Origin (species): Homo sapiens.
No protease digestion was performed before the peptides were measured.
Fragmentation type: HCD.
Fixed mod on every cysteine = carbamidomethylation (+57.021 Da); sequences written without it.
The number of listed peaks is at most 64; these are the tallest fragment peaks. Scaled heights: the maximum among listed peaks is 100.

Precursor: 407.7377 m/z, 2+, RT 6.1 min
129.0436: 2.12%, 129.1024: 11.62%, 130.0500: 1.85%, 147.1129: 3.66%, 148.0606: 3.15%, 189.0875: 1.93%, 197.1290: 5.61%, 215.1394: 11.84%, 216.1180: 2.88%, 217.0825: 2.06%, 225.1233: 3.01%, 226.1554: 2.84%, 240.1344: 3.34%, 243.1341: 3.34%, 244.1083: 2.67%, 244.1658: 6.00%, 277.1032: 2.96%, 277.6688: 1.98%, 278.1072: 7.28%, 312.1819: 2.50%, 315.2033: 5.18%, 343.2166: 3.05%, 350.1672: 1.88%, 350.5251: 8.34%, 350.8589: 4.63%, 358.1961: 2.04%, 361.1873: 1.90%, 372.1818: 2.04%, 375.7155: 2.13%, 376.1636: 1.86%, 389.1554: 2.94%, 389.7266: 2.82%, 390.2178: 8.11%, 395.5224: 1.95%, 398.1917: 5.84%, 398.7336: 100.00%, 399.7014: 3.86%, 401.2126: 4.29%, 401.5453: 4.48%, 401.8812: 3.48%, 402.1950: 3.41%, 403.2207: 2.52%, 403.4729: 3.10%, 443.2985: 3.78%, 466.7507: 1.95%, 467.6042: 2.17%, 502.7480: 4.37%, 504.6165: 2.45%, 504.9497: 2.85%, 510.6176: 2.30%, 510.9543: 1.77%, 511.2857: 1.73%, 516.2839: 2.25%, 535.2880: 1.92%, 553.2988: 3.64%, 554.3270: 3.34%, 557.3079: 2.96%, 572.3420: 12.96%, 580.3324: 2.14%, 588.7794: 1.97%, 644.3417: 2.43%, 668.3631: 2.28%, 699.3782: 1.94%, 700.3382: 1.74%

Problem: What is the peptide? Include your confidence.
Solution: EIEKAPK (probable)

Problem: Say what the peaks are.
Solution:
- y1-H2O, 129.10
- y1, 147.11
- a2, 215.14
- b2-H2O, 225.12
- y2-H2O, 226.16
- b2, 243.13
- y2, 244.17
- y5-H2O++, 277.67
- y3, 315.20
- y6++, 343.22
- parent-H2O++, 398.73
- y4, 443.30
- b5-H2O, 553.30
- y5-H2O, 554.33
- y5, 572.34
- b6, 668.36

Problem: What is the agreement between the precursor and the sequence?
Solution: The calculated m/z comes out at 407.7371, for an error of +1.5 ppm.

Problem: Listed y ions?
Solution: y1, y2, y3, y4, y5 and y6.